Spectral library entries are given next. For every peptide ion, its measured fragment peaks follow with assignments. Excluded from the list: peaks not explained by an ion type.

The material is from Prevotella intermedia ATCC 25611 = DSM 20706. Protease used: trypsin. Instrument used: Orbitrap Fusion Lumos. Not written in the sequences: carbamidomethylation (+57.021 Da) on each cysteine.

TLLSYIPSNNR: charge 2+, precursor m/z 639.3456
[
    136.075/12 imm(Y)
    175.119/7 y1
    187.144/54 a2
    201.123/4 LS internal
    215.139/45 b2
    251.103/3 SY internal
    294.148/3 y5++
    328.223/7 b3
    346.176/11 LSY-H2O internal
    364.187/6 LSY internal
    397.245/6 b4-H2O
    415.255/3 b4
    490.236/3 y4
    560.308/5 b5-H2O
    569.280/2 y5-H2O
    570.263/11 y5-NH3
    578.318/2 b5
    587.290/100 y5
    700.373/25 y6
    863.436/23 y7
    932.459/2 y8-H2O
    950.468/57 y8
    1063.552/31 y9
]
Chance of being right: 99%